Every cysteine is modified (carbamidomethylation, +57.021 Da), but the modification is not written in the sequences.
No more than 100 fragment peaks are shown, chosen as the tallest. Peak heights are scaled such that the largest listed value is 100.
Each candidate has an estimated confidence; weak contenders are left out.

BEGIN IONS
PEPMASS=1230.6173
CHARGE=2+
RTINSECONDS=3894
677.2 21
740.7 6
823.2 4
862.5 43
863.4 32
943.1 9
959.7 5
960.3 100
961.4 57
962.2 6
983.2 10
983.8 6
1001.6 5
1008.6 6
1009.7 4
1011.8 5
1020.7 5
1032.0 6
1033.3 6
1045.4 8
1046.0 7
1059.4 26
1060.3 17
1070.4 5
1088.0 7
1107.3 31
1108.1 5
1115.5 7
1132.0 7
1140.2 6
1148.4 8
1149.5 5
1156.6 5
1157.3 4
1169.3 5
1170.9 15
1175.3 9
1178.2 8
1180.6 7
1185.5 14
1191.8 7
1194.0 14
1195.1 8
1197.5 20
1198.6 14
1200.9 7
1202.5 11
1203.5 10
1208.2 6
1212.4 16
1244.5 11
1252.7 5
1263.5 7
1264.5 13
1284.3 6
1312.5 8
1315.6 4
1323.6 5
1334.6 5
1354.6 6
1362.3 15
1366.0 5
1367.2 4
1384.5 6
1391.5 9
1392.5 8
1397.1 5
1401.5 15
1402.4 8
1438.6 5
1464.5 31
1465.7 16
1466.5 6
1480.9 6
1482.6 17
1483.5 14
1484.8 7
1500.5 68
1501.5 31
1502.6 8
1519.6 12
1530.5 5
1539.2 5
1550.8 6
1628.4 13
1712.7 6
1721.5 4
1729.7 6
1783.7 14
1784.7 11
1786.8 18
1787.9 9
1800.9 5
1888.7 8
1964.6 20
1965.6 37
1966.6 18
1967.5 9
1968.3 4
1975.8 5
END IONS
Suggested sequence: VADLSSTGPIQGAGFVPSVGTEENK - 0.99
Modifications: none; Chemical formula: C106H170N28O39; Precursor mass error: +0.8 ppm; Share of listed intensity explained: 43%; Bonds covered: 10 of 24; Precursor neutral mass: 2459.220 Da; Order not shown by the fragments: V1-D3, L4-T7, P9-I10, G14-F15, P17-V19, G20-K25
Ions assigned: {"y6": 677.2, "y9": 960.3, "y9 M+1": 961.4, "y10": 1059.4, "y10 M+1": 1060.3, "y22++": 1088.0, "b13": 1197.5, "b13 M+1": 1198.6, "y12": 1263.5, "y13": 1334.6, "b15-NH3": 1384.5, "y14": 1391.5, "y14 M+1": 1392.5, "b15": 1401.5, "b15 M+1": 1402.4, "b16-H2O": 1482.6, "b16-H2O M+1": 1483.5, "b16": 1500.5, "b16 M+1": 1501.5, "y15": 1519.6, "y17-NH3": 1712.7, "y17": 1729.7, "b19": 1783.7, "b19 M+1": 1784.7, "y18": 1786.8, "y18 M+1": 1787.9}

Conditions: For digestion, trypsin was used. Fragmentation used: CID. Fragments were measured at unit resolution, so match them within 0.5 m/z.